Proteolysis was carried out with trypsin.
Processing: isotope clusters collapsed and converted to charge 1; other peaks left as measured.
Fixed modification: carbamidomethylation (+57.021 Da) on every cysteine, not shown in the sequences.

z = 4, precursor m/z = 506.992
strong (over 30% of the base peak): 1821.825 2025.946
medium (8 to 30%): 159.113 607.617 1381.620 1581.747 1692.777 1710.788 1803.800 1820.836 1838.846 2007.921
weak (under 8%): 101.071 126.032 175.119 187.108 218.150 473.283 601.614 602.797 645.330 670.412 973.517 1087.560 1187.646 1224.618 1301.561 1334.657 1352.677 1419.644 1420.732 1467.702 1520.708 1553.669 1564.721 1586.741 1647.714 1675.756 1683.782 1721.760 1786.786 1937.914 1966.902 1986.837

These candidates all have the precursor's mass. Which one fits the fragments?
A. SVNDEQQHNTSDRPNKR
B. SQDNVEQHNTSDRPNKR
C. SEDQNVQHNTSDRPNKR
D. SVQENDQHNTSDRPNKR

D = SVQENDQHNTSDRPNKR.

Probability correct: 99%
Assigned peaks:
mz,ion
101.071,immonium Q
159.113,a2
175.119,y1
187.108,b2
670.412,y5
973.517,y8
1087.560,y9
1224.618,y10
1334.657,y11-H2O
1352.677,y11
1467.702,y12
1564.721,y13-NH3
1581.747,y13
1692.777,y14-H2O
1710.788,y14
1820.836,y15-H2O
1821.825,y15-NH3
1838.846,y15
1937.914,y16